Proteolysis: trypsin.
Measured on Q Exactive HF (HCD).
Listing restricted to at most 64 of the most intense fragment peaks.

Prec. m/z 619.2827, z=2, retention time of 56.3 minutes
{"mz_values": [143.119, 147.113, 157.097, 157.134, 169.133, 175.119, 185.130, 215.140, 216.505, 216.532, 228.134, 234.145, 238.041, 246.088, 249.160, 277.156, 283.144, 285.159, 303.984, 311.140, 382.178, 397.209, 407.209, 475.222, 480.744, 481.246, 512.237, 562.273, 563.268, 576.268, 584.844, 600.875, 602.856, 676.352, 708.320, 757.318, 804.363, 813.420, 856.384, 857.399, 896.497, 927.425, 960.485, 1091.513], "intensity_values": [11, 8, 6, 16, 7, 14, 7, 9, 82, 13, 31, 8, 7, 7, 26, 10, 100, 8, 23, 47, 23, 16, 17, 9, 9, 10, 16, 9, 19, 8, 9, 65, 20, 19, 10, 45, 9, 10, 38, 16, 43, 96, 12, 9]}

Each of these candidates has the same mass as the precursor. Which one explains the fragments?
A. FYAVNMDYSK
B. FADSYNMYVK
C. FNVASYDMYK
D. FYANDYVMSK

Best fit: A

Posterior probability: 0.99
Fragment ions:
- y1, 147.113
- y2, 234.145
- y3, 397.209
- y4, 512.237
- y6, 757.318
- y7, 856.384
- y8, 927.425
- b2, 311.140
- b3, 382.178
- b4, 481.246
- b6-H2O, 708.320
- a2, 283.144